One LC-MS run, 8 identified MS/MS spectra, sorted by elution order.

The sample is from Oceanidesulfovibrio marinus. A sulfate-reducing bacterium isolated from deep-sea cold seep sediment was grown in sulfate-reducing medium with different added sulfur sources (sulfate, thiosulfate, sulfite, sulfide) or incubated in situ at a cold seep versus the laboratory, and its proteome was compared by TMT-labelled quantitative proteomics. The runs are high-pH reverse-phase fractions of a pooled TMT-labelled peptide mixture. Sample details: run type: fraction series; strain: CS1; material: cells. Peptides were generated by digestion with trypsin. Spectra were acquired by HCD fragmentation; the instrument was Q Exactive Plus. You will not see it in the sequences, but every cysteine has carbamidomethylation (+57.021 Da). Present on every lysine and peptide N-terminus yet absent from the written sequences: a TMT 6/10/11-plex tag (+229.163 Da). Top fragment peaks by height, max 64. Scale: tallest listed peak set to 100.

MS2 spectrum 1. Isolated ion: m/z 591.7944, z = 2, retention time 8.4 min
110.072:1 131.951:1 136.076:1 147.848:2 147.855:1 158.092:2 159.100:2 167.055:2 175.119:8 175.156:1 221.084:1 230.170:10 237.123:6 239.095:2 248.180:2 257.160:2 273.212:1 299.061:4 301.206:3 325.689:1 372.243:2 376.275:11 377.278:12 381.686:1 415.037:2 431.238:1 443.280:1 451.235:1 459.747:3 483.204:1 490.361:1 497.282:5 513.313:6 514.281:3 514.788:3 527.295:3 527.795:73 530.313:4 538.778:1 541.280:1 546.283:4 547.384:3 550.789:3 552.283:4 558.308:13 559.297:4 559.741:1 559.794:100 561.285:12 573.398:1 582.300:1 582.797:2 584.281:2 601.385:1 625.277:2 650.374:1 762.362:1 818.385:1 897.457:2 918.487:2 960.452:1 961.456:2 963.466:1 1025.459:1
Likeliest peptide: AAADM[+15.9949]GM[+15.9949]VR, very likely, 90%
Share of listed intensity explained: 42%
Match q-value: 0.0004
Precursor neutral mass: 1181.574 Da
Identified fragments:
110.072 1 n/a
131.951 1 n/a
136.076 1 n/a
147.848 2 n/a
147.855 1 n/a
158.092 2 y1-NH3
159.100 2 n/a
167.055 2 n/a
175.119 8 y1
175.156 1 n/a
221.084 1 n/a
230.170 10 intact tag
237.123 6 n/a
239.095 2 n/a
248.180 2 n/a
257.160 2 y2-NH3
273.212 1 a1
299.061 4 n/a
301.206 3 b1
325.689 1 n/a
372.243 2 b2
376.275 11 n/a
377.278 12 n/a
381.686 1 n/a
415.037 2 n/a
431.238 1 n/a
443.280 1 b3
451.235 1 n/a
459.747 3 n/a
483.204 1 n/a
490.361 1 n/a
497.282 5 n/a
513.313 6 n/a
514.281 3 n/a
514.788 3 n/a
527.295 3 n/a
527.795 73 n/a
530.313 4 a4
538.778 1 n/a
541.280 1 n/a
546.283 4 n/a
547.384 3 n/a
550.789 3 n/a
552.283 4 n/a
558.308 13 b4
559.297 4 n/a
559.741 1 n/a
559.794 100 parent-CH4SO(2+)
561.285 12 n/a
573.398 1 n/a
582.300 1 n/a
582.797 2 n/a
584.281 2 n/a
601.385 1 n/a
625.277 2 y5
650.374 1 n/a
762.362 1 b6
818.385 1 y8-CH4SO
897.457 2 n/a
918.487 2 n/a
960.452 1 n/a
961.456 2 n/a
963.466 1 n/a
1025.459 1 n/a

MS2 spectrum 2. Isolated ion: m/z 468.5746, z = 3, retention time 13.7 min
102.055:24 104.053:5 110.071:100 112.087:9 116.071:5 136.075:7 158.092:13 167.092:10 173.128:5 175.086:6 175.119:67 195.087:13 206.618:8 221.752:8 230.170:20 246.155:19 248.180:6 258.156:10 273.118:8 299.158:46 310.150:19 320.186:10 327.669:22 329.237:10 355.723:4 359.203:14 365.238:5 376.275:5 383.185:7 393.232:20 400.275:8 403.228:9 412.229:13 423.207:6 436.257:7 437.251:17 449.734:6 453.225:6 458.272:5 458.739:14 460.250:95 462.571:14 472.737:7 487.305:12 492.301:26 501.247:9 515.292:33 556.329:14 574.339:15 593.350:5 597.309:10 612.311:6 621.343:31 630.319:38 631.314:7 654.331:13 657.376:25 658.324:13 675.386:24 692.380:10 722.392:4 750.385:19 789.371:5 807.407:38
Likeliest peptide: YVEEGHGIDR, near certain, 99%
Share of listed intensity explained: 61%
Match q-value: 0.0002
Precursor neutral mass: 1402.702 Da
Identified fragments:
102.055 24 imm(E)
104.053 5 n/a
110.071 100 imm(H)
112.087 9 imm(R-NH3)
116.071 5 n/a
136.075 7 imm(Y)
158.092 13 y1-NH3
167.092 10 int. GH-CO
173.128 5 n/a
175.086 6 n/a
175.119 67 y1
195.087 13 int. GH
206.618 8 n/a
221.752 8 n/a
230.170 20 intact tag
246.155 19 n/a
248.180 6 n/a
258.156 10 n/a
273.118 8 y2-NH3
299.158 46 y5(2+)
310.150 19 n/a
320.186 10 n/a
327.669 22 y6(2+)
329.237 10 n/a
355.723 4 n/a
359.203 14 n/a
365.238 5 a1
376.275 5 n/a
383.185 7 y7-H2O(2+)
393.232 20 b1
400.275 8 n/a
403.228 9 y3
412.229 13 n/a
423.207 6 n/a
436.257 7 n/a
437.251 17 n/a
449.734 6 n/a
453.225 6 n/a
458.272 5 n/a
458.739 14 n/a
460.250 95 y4
462.571 14 parent-H2O(3+)
472.737 7 b6(2+)
487.305 12 n/a
492.301 26 b2
501.247 9 b7(2+)
515.292 33 n/a
556.329 14 n/a
574.339 15 n/a
593.350 5 a3
597.309 10 y5
612.311 6 n/a
621.343 31 b3
630.319 38 n/a
631.314 7 n/a
654.331 13 y6
657.376 25 n/a
658.324 13 n/a
675.386 24 n/a
692.380 10 n/a
722.392 4 a4
750.385 19 b4
789.371 5 n/a
807.407 38 b5

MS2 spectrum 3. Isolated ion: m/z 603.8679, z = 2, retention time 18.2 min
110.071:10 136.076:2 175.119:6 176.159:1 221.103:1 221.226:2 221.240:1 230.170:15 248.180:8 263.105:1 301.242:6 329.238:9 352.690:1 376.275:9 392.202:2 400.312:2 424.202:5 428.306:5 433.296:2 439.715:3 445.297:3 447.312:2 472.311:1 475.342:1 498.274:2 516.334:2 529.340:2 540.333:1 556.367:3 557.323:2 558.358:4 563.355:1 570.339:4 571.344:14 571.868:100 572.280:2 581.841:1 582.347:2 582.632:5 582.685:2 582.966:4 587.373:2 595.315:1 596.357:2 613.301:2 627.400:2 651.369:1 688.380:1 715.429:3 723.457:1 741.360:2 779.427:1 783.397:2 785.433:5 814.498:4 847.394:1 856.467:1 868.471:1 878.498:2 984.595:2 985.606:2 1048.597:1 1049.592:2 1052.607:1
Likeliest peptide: VVQAM[+15.9949]GK, very likely, 90%
Share of listed intensity explained: 57%
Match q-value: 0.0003
Precursor neutral mass: 1205.721 Da
Identified fragments:
110.071 10 n/a
136.076 2 n/a
175.119 6 n/a
176.159 1 n/a
221.103 1 n/a
221.226 2 n/a
221.240 1 n/a
230.170 15 intact tag
248.180 8 n/a
263.105 1 n/a
301.242 6 a1
329.238 9 b1
352.690 1 n/a
376.275 9 y1
392.202 2 n/a
400.312 2 a2
424.202 5 n/a
428.306 5 b2
433.296 2 y2
439.715 3 n/a
445.297 3 n/a
447.312 2 n/a
472.311 1 n/a
475.342 1 n/a
498.274 2 n/a
516.334 2 y3-CH4SO
529.340 2 n/a
540.333 1 n/a
556.367 3 b3
557.323 2 n/a
558.358 4 n/a
563.355 1 n/a
570.339 4 n/a
571.344 14 n/a
571.868 100 parent-CH4SO(2+)
572.280 2 n/a
581.841 1 n/a
582.347 2 n/a
582.632 5 n/a
582.685 2 n/a
582.966 4 n/a
587.373 2 y4-CH4SO
595.315 1 n/a
596.357 2 n/a
613.301 2 n/a
627.400 2 b4
651.369 1 y4
688.380 1 n/a
715.429 3 y5-CH4SO
723.457 1 n/a
741.360 2 n/a
779.427 1 y5
783.397 2 n/a
785.433 5 n/a
814.498 4 y6-CH4SO
847.394 1 n/a
856.467 1 n/a
868.471 1 n/a
878.498 2 y6
984.595 2 n/a
985.606 2 n/a
1048.597 1 n/a
1049.592 2 n/a
1052.607 1 n/a

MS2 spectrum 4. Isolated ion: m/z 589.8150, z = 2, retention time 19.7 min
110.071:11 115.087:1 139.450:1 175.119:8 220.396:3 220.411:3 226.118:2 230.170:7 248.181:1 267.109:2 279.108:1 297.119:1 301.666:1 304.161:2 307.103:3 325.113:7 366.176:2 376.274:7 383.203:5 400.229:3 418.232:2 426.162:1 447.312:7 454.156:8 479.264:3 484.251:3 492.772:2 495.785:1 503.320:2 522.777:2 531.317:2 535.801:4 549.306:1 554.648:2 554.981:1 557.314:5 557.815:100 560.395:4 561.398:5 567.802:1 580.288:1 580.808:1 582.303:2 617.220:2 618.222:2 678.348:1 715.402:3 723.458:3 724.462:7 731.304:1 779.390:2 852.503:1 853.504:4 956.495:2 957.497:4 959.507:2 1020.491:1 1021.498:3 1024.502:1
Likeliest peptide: GMLM[+15.9949]TPQR, very likely, 90%
Share of listed intensity explained: 51%
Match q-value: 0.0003
Precursor neutral mass: 1177.615 Da
Identified fragments:
110.071 11 n/a
115.087 1 n/a
139.450 1 n/a
175.119 8 y1
220.396 3 n/a
220.411 3 n/a
226.118 2 n/a
230.170 7 intact tag
248.181 1 n/a
267.109 2 n/a
279.108 1 n/a
297.119 1 n/a
301.666 1 n/a
304.161 2 n/a
307.103 3 n/a
325.113 7 n/a
366.176 2 n/a
376.274 7 n/a
383.203 5 y3-NH3
400.229 3 y3
418.232 2 b2
426.162 1 n/a
447.312 7 n/a
454.156 8 n/a
479.264 3 n/a
484.251 3 y4-NH3
492.772 2 n/a
495.785 1 n/a
503.320 2 a3
522.777 2 n/a
531.317 2 b3
535.801 4 n/a
549.306 1 n/a
554.648 2 n/a
554.981 1 n/a
557.314 5 n/a
557.815 100 parent-CH4SO(2+)
560.395 4 n/a
561.398 5 n/a
567.802 1 n/a
580.288 1 n/a
580.808 1 parent-H2O(2+)
582.303 2 n/a
617.220 2 n/a
618.222 2 n/a
678.348 1 b4
715.402 3 b5-CH4SO
723.458 3 n/a
724.462 7 n/a
731.304 1 n/a
779.390 2 b5
852.503 1 n/a
853.504 4 n/a
956.495 2 n/a
957.497 4 n/a
959.507 2 n/a
1020.491 1 n/a
1021.498 3 n/a
1024.502 1 n/a

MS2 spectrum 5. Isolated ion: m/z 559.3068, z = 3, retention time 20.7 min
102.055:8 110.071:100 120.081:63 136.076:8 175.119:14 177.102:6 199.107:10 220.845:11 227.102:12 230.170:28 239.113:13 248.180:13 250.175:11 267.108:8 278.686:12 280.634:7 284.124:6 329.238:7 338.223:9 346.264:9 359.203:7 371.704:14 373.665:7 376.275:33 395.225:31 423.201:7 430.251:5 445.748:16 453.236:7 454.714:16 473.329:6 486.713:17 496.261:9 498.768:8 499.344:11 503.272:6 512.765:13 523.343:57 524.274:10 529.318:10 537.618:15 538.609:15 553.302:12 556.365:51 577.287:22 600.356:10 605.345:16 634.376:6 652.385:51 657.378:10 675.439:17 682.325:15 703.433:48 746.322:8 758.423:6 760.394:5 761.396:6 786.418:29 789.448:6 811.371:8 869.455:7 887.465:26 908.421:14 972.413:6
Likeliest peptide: EAVAGETHEFK, near certain, 99%
Share of listed intensity explained: 54%
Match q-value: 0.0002
Precursor neutral mass: 1674.899 Da
Identified fragments:
102.055 8 imm(E)
110.071 100 imm(H)
120.081 63 imm(F)
136.076 8 n/a
175.119 14 n/a
177.102 6 n/a
199.107 10 n/a
220.845 11 n/a
227.102 12 n/a
230.170 28 intact tag
239.113 13 int. TH
248.180 13 n/a
250.175 11 n/a
267.108 8 int. HE
278.686 12 n/a
280.634 7 n/a
284.124 6 n/a
329.238 7 n/a
338.223 9 n/a
346.264 9 n/a
359.203 7 n/a
371.704 14 n/a
373.665 7 n/a
376.275 33 y1
395.225 31 y4(2+)
423.201 7 n/a
430.251 5 b2
445.748 16 y5(2+)
453.236 7 n/a
454.714 16 n/a
473.329 6 n/a
486.713 17 n/a
496.261 9 n/a
498.768 8 n/a
499.344 11 n/a
503.272 6 n/a
512.765 13 b8(2+)
523.343 57 y2
524.274 10 n/a
529.318 10 b3
537.618 15 n/a
538.609 15 n/a
553.302 12 parent-H2O(3+)
556.365 51 n/a
577.287 22 b9(2+)
600.356 10 b4
605.345 16 n/a
634.376 6 y3-H2O
652.385 51 y3
657.378 10 b5
675.439 17 n/a
682.325 15 n/a
703.433 48 n/a
746.322 8 n/a
758.423 6 a6
760.394 5 n/a
761.396 6 n/a
786.418 29 b6
789.448 6 y4
811.371 8 n/a
869.455 7 b7-H2O
887.465 26 b7
908.421 14 n/a
972.413 6 n/a

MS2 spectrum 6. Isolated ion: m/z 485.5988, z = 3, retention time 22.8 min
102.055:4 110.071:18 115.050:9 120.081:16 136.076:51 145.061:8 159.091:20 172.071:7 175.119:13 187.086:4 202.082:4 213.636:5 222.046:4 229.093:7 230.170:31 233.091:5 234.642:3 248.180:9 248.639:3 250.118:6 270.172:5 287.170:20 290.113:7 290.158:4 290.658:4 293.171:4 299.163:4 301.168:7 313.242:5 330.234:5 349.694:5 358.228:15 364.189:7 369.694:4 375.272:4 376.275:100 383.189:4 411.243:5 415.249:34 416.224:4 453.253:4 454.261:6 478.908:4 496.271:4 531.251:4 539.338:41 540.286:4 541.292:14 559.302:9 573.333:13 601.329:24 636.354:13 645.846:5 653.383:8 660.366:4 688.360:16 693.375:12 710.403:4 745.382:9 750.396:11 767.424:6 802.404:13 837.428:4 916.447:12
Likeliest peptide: QGWSGGNYK, near certain, 99%
Share of listed intensity explained: 68%
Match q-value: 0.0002
Precursor neutral mass: 1453.775 Da
Identified fragments:
102.055 4 n/a
110.071 18 n/a
115.050 9 int. GG
120.081 16 n/a
136.076 51 imm(Y)
145.061 8 int. SG
159.091 20 imm(W)
172.071 7 int. GN
175.119 13 n/a
187.086 4 n/a
202.082 4 int. SGG
213.636 5 n/a
222.046 4 n/a
229.093 7 int. GGN
230.170 31 intact tag
233.091 5 n/a
234.642 3 n/a
248.180 9 n/a
248.639 3 n/a
250.118 6 n/a
270.172 5 y2(2+)
287.170 20 n/a
290.113 7 n/a
290.158 4 n/a
290.658 4 n/a
293.171 4 n/a
299.163 4 n/a
301.168 7 n/a
313.242 5 n/a
330.234 5 a1
349.694 5 n/a
358.228 15 b1
364.189 7 n/a
369.694 4 n/a
375.272 4 n/a
376.275 100 y1
383.189 4 n/a
411.243 5 n/a
415.249 34 b2
416.224 4 n/a
453.253 4 n/a
454.261 6 n/a
478.908 4 n/a
496.271 4 n/a
531.251 4 n/a
539.338 41 y2
540.286 4 n/a
541.292 14 n/a
559.302 9 n/a
573.333 13 a3
601.329 24 b3
636.354 13 y3-NH3
645.846 5 n/a
653.383 8 y3
660.366 4 a4
688.360 16 b4
693.375 12 y4-NH3
710.403 4 y4
745.382 9 b5
750.396 11 y5-NH3
767.424 6 y5
802.404 13 b6
837.428 4 y6-NH3
916.447 12 b7

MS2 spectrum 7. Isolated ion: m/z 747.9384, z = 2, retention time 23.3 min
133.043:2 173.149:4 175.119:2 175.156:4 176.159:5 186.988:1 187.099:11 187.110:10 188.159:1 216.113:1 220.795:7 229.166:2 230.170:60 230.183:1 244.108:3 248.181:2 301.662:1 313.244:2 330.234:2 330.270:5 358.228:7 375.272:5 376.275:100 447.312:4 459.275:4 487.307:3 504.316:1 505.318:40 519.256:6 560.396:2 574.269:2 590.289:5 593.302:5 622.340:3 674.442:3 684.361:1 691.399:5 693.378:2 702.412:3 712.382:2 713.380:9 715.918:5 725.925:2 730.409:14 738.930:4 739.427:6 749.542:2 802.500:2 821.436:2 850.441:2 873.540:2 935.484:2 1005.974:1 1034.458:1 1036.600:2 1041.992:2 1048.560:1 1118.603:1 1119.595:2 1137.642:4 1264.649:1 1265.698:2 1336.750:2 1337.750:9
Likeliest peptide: QTYAQNLAK, near certain, 99%
Share of listed intensity explained: 52%
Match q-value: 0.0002
Precursor neutral mass: 1493.862 Da
Identified fragments:
133.043 2 n/a
173.149 4 n/a
175.119 2 n/a
175.156 4 n/a
176.159 5 n/a
186.988 1 n/a
187.099 11 n/a
187.110 10 n/a
188.159 1 n/a
216.113 1 n/a
220.795 7 n/a
229.166 2 n/a
230.170 60 intact tag
230.183 1 n/a
244.108 3 n/a
248.181 2 n/a
301.662 1 n/a
313.244 2 n/a
330.234 2 a1
330.270 5 n/a
358.228 7 b1
375.272 5 n/a
376.275 100 y1
447.312 4 y2
459.275 4 b2
487.307 3 n/a
504.316 1 n/a
505.318 40 n/a
519.256 6 n/a
560.396 2 y3
574.269 2 n/a
590.289 5 n/a
593.302 5 n/a
622.340 3 b3
674.442 3 y4
684.361 1 n/a
691.399 5 n/a
693.378 2 b4
702.412 3 n/a
712.382 2 n/a
713.380 9 n/a
715.918 5 n/a
725.925 2 n/a
730.409 14 n/a
738.930 4 parent-H2O(2+)
739.427 6 parent-NH3(2+)
749.542 2 n/a
802.500 2 y5
821.436 2 b5
850.441 2 n/a
873.540 2 y6
935.484 2 b6
1005.974 1 n/a
1034.458 1 n/a
1036.600 2 y7
1041.992 2 n/a
1048.560 1 b7
1118.603 1 n/a
1119.595 2 b8
1137.642 4 y8
1264.649 1 n/a
1265.698 2 n/a
1336.750 2 n/a
1337.750 9 n/a

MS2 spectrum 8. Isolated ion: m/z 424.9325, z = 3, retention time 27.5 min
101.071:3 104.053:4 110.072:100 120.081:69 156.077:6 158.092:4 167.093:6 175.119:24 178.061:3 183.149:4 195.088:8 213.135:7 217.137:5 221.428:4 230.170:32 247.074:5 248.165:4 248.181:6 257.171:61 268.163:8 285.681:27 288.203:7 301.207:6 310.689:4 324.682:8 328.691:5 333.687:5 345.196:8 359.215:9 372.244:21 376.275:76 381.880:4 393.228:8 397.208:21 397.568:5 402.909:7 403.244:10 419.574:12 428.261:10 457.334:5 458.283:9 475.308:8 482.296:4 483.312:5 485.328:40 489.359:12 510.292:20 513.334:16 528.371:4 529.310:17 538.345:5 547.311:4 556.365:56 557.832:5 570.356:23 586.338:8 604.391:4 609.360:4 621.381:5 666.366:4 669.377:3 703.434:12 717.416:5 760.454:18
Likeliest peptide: AALAFGHK, near certain, 99%
Share of listed intensity explained: 65%
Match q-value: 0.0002
Precursor neutral mass: 1271.776 Da
Identified fragments:
101.071 3 n/a
104.053 4 n/a
110.072 100 imm(H)
120.081 69 imm(F)
156.077 6 n/a
158.092 4 n/a
167.093 6 int. GH-CO
175.119 24 n/a
178.061 3 n/a
183.149 4 n/a
195.088 8 int. GH
213.135 7 n/a
217.137 5 n/a
221.428 4 n/a
230.170 32 intact tag
247.074 5 n/a
248.165 4 n/a
248.181 6 n/a
257.171 61 y2(2+)
268.163 8 n/a
285.681 27 y3(2+)
288.203 7 n/a
301.207 6 b1
310.689 4 n/a
324.682 8 n/a
328.691 5 n/a
333.687 5 n/a
345.196 8 n/a
359.215 9 y4(2+)
372.244 21 b2
376.275 76 y1
381.880 4 n/a
393.228 8 n/a
397.208 21 n/a
397.568 5 n/a
402.909 7 n/a
403.244 10 n/a
419.574 12 n/a
428.261 10 n/a
457.334 5 a3
458.283 9 n/a
475.308 8 n/a
482.296 4 n/a
483.312 5 n/a
485.328 40 b3
489.359 12 n/a
510.292 20 n/a
513.334 16 y2
528.371 4 a4
529.310 17 n/a
538.345 5 n/a
547.311 4 n/a
556.365 56 b4
557.832 5 n/a
570.356 23 y3
586.338 8 n/a
604.391 4 n/a
609.360 4 n/a
621.381 5 n/a
666.366 4 n/a
669.377 3 n/a
703.434 12 b5
717.416 5 n/a
760.454 18 b6